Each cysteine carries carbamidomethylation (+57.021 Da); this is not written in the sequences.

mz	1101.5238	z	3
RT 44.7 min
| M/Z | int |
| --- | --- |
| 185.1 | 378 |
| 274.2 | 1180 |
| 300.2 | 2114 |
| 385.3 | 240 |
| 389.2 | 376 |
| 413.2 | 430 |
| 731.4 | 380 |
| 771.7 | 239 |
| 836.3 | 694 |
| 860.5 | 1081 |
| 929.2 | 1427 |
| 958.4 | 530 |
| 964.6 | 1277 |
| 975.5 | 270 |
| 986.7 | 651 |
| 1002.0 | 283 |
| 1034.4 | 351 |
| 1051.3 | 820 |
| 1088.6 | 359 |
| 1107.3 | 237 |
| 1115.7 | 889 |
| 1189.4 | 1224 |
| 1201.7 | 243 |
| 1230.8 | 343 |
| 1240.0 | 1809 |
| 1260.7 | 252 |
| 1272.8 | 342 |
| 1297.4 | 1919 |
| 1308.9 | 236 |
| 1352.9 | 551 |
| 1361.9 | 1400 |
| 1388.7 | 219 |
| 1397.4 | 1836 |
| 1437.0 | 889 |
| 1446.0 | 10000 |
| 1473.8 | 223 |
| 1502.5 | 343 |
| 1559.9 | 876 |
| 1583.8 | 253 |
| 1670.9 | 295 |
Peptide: ALDLPAEDTFEEDADELRALLDEGAVDDVR, 99%
PTMs: none
Molecular formula: C140H220N36O56
Calculated mass: 3301.5474 Da
Precursor error: +0.7 ppm
Neutral mass: 3301.550 Da
Ion assignments: 274.2 = y2; 389.2 = y3; 731.4 = y7; 860.5 = y8; 975.5 = y9; 1088.6 = y10; 1201.7 = y11; 1272.8 = y12; 771.7 = y14(2+); 1670.9 = y15; 836.3 = y15(2+); 929.2 = y17(2+); 986.7 = y18(2+); 1051.3 = y19(2+); 1115.7 = y20(2+); 1189.4 = y21(2+); 1240.0 = y22(2+); 1297.4 = y23(2+); 1361.9 = y24(2+); 1397.4 = y25(2+); 1446.0 = y26(2+); 1502.5 = y27(2+); 1002.0 = y27(3+); 1559.9 = y28(2+); 185.1 = b2; 300.2 = b3; 413.2 = b4; 958.4 = y9-NH3; 1230.8 = y22-H2O(2+); 1352.9 = y24-H2O(2+); 1437.0 = y26-H2O(2+); 385.3 = a4

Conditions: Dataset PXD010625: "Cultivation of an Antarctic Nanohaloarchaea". Conditions of this sample: run type: fraction series; organism: Candidatus Nanohaloarchaeum antarcticus with Halorubrum lacusprofundi (enrichment co-culture); material: cells (whole cell protein extract); extract: SDS-PAGE gel slice, in-gel trypsin digest; fraction: gel slice below 52 kDa. The peptides result from digestion with trypsin. Analysis was carried out on Orbitrap Fusion Lumos. Expect fragment mass errors of up to 0.5 m/z.